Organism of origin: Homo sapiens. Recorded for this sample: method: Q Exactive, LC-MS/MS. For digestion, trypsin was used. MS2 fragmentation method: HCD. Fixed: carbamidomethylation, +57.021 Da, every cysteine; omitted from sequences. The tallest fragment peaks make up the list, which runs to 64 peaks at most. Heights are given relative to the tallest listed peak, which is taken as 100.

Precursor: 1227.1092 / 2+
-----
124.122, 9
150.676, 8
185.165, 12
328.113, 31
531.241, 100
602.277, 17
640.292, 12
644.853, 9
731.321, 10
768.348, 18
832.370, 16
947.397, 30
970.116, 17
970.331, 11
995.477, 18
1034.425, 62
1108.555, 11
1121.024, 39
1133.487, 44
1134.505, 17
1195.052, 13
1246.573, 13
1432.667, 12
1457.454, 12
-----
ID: VIPDDLAQQNLIVSN(deam)TEAPGDDK
Probability: 0.90
Competing matches: nothing close
Precursor error: +2.8 ppm | Explained intensity: 71% | Backbone bonds with an ion: 9 of 22 | Protein match: Desmocollin-2 (DSC2, Q02487) | Precursor neutral mass: 2452.204 Da | Order not fixed by the main ion series: V1-I2, P3-L11, P19-K23
Annotated peaks: {"a2+": 185.165, "PDD internal": 328.113, "y5+": 531.241, "y6+": 602.277, "PDDLAQ internal": 640.292, "y7+": 731.321, "y8+": 832.370, "y9+": 947.397, "y10+": 1034.425, "y21++": 1121.024, "y11+": 1133.487, "y12+": 1246.573}